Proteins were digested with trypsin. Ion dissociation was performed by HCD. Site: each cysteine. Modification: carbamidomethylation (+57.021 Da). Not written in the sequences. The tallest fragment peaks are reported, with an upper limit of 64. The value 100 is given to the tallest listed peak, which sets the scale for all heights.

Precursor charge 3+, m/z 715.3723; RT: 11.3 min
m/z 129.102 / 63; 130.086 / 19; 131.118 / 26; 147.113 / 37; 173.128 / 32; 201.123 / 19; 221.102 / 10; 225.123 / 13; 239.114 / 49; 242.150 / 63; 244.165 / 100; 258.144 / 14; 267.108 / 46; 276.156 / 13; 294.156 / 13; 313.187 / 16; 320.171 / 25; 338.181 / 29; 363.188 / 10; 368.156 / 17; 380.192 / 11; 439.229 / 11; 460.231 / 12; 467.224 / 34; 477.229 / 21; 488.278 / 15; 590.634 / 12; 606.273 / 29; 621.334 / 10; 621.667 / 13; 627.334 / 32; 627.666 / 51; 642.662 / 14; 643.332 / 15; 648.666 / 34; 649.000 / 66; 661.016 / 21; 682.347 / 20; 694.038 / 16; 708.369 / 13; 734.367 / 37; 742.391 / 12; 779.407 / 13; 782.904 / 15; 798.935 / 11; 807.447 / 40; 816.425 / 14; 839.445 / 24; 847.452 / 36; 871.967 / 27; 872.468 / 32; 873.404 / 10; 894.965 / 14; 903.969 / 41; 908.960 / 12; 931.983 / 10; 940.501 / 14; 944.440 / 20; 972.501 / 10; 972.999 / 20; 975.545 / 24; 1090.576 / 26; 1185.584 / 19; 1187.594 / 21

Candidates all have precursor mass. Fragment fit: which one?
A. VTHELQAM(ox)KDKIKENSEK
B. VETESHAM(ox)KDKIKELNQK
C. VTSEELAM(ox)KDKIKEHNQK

A, namely VTHELQAM(ox)KDKIKENSEK.

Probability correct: 99%
Fragment annotation: 129.102 y1-H2O | 130.086 y1-NH3 | 147.113 y1 | 173.128 a2 | 201.123 b2 | 258.144 y2-H2O | 276.156 y2 | 313.187 internal LQA | 320.171 b3-H2O | 338.181 b3 | 363.188 y3 | 368.156 internal THE | 380.192 internal HEL | 439.229 a4 | 467.224 b4 | 477.229 y4 | 488.278 y8 2+ | 606.273 y5 | 648.666 y16 3+ | 649.000 y16 3+ M+1 | 682.347 y17 3+ | 694.038 p-CH4SO 3+ | 708.369 b6 | 734.367 y6 | 779.407 b7 | 782.904 y13 2+ | 807.447 y14-CH4SO 2+ | 839.445 y14 2+ | 847.452 y7 | 871.967 y15-CH4SO 2+ | 872.468 y15-CH4SO 2+ M+1 | 894.965 y15-H2O 2+ | 903.969 y15 2+ | 940.501 y16-CH4SO 2+ | 972.501 y16 2+ | 972.999 y16 2+ M+1 | 975.545 y8 | 1090.576 y9